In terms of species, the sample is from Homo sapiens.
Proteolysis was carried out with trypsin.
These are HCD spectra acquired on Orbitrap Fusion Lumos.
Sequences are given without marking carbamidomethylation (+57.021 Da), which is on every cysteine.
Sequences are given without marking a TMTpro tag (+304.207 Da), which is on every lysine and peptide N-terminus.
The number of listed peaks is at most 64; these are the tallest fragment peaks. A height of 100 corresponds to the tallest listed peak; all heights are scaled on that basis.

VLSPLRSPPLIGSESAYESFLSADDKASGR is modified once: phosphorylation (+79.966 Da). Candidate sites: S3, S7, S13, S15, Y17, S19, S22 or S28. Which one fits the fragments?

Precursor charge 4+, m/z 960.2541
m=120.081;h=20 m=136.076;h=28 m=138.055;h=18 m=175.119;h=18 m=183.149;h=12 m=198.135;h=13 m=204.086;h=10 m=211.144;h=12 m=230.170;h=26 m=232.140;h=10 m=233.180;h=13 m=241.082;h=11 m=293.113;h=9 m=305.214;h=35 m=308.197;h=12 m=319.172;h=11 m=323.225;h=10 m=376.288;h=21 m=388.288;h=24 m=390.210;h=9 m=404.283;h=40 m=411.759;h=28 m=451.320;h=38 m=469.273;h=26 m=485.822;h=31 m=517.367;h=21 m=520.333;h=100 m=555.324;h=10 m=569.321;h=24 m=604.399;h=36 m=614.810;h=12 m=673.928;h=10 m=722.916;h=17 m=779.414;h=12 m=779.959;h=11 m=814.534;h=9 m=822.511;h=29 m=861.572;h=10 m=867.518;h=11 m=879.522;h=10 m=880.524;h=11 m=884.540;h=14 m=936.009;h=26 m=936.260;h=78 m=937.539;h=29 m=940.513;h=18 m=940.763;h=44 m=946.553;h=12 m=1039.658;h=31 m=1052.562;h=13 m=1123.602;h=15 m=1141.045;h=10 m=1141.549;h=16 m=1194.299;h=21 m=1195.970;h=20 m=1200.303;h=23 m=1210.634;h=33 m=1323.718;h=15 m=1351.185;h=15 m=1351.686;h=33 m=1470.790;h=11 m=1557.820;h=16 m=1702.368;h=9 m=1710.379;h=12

The ion evidence from b6^2+ at 485.822, b3 at 604.399 and b5 at 814.534 matches a modified S7 and not a modification on S3. The evidence from b7^2+ at 569.321, b10^2+ at 722.916 and y23^2+ at 1351.185 fits S7 and not S13. Fits S7, not S15: b7^2+ at 569.321, b10^2+ at 722.916 and y23^2+ at 1351.185. Answer: S7 (VLSPLRS[+79.9663]PPLIGSESAYESFLSADDKASGR).

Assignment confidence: 99%
Fragment annotation:
120.08 F immonium
136.08 Y immonium
175.12 y1
183.15 int. PL-CO
211.14 int. PL
232.14 y2
293.11 int. YE
305.21 cleaved tag
308.20 int. PPL
319.17 y3
376.29 a1
390.21 y4
404.28 b1
411.76 y5^2+
469.27 y6^2+
485.82 b6^2+
517.37 b2
520.33 b7-H3PO4^2+
569.32 b7^2+
604.40 b3
673.93 b10-H3PO4^2+
722.92 b10^2+
779.41 y12^2+
814.53 b5
822.51 y5
937.54 y6
1039.66 b7-H3PO4
1052.56 y7
1123.60 y8
1141.05 y19^2+
1141.55 y19^2+ M+1
1210.63 y9
1323.72 y10
1351.19 y23^2+
1351.69 y23^2+ M+1
1470.79 y11
1557.82 y12